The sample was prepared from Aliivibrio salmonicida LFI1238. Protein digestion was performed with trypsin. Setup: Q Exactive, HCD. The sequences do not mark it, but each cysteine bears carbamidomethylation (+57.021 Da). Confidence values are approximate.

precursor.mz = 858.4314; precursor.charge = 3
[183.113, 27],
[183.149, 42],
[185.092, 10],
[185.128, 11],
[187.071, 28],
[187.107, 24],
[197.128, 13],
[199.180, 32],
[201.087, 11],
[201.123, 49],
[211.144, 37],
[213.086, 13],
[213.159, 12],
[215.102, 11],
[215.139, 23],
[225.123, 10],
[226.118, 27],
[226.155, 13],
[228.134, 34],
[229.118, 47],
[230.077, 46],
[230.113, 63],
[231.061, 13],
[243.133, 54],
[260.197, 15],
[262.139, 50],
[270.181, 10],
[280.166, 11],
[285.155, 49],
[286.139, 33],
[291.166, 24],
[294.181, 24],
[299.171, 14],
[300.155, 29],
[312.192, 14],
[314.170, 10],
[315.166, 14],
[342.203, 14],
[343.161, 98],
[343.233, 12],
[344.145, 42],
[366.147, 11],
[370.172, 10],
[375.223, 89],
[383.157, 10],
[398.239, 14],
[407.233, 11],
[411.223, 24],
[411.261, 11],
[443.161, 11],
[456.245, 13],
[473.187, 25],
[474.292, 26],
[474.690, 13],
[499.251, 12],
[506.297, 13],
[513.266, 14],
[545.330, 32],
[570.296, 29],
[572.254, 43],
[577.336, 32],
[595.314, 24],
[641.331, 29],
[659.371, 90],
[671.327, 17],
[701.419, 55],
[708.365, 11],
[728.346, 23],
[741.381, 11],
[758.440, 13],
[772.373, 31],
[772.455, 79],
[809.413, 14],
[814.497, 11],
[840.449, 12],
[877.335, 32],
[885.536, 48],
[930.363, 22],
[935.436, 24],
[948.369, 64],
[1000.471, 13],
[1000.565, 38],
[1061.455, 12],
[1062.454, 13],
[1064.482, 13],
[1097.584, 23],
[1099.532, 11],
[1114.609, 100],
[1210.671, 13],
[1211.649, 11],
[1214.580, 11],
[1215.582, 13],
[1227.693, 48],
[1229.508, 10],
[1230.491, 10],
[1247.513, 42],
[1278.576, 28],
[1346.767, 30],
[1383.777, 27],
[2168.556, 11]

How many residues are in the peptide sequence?
A total of 25 residues.

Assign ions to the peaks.
b3 at 230.11; y2 at 262.14; int. GVL at 270.18; int. NAV at 285.16; int. EGV at 286.14; int. INA at 299.17; int. IEG at 300.16; int. EAI at 314.17; int. DLI at 342.20; int. LND at 343.16; y3 at 375.22; int. INAV at 398.24; int. LNDL at 456.25; y4 at 474.29; y5 at 545.33; y6 at 659.37; y7 at 772.46; b9 at 877.34; y8 at 885.54; b10-H2O at 930.36; b10 at 948.37; y9 at 1000.57; b11 at 1061.46; b11 M+1 at 1062.45; y10-NH3 at 1097.58; y10 at 1114.61; y11-NH3 at 1210.67; y11 at 1227.69; b13-H2O at 1229.51; b13-NH3 at 1230.49; b13 at 1247.51; y13 at 1383.78

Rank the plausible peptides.
- TGAMSADNEAIEGVLNDLINAVLDK: secure

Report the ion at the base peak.
m/z 1114.609 is labelled y10, which refers to the last 10 residues (NDLINAVLDK), charge 1+.

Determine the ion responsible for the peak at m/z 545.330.
The ion y5 accounts for m/z 545.330: the last 5 residues (AVLDK), charge 1+.

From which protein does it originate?
Lipoprotein (VSAL_I0946, B6EIC0), residues 150 to 174.